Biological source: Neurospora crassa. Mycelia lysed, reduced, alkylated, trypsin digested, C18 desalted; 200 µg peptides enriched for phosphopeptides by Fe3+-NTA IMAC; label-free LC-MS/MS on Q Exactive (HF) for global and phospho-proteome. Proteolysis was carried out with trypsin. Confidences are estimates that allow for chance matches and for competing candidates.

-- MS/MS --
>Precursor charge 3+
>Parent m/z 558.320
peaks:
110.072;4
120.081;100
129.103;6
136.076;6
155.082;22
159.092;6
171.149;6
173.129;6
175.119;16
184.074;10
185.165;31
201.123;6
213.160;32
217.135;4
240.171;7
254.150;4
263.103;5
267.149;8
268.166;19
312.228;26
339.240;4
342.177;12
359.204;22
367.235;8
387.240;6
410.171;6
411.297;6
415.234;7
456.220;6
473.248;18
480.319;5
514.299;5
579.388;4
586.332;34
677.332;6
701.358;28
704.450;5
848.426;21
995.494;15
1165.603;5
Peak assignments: 175.12: y1; 359.20: y3; 473.25: y4; 586.33: y5; 701.36: y6; 848.43: y7; 995.49: y8; 1165.60: y10; 213.16: b2; 312.23: b3; 411.30: b4; 342.18: y3-NH3; 456.22: y4-NH3; 185.17: a2; 155.08: int(PG); 254.15: int(VPG); 263.10: int(FD); 268.17: int(PGI); 367.24: int(VPGI); 410.17: int(FFD); 415.23: int(PGIF); 677.33: int(PGIFFD); 120.08: immonium F
Matches:
  VIVVPGIFFDLNPSR - 99%
Mods: none
Calculated mass: 1671.9348 Da
Bond coverage: 11 of 14
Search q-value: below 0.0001
Protein match: Aminotransferase (NCU03500, F5HES1)
Residues: 419-433
Taxon: Neurospora crassa
Precursor neutral mass: 1671.938 Da
Order not fixed by the main ion series: V1-I2, G6-I7, P13-S14